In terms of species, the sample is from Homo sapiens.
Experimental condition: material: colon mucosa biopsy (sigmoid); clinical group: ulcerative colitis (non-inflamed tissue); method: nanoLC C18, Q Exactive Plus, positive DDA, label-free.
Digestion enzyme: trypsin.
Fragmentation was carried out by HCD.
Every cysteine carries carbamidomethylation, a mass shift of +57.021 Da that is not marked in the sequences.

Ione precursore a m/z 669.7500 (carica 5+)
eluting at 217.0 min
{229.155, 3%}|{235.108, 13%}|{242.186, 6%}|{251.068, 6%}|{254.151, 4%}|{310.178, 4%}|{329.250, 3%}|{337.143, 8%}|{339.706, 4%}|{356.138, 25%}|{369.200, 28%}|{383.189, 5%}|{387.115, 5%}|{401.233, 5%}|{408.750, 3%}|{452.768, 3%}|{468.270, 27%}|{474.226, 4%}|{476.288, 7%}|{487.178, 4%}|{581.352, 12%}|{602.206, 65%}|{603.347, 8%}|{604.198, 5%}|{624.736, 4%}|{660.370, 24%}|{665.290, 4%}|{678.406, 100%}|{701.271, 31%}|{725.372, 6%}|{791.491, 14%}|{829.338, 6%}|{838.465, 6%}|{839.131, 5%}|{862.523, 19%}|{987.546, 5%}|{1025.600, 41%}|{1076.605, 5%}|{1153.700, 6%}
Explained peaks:
internal YA	235.108
internal IK	242.186
y6^2+	339.706
b3	356.138
y3	369.200
y4	468.270
internal LKYA	476.288
b4	487.178
y5	581.352
b5	602.206
y6	678.406
b6	701.271
y7	791.491
b7	829.338
y23^3+	839.131
y8	862.523
y9	1025.600
y10	1153.700
Top candidate: SHMMDVQGSTQDSAIKDFVLKYALPLVGHR via the M+1 peak
Match confidence: 90%
Calculated mass: 3342.6853 Da | Source protein: Protein disulfide-isomerase A4 (PDIA4, P13667) | Protein positions: 371-400 | Species: Homo sapiens | Measured neutral mass: 3343.714 Da (M+1 peak) | Order taken from the database: S1-M3, G8-L20, G28-R30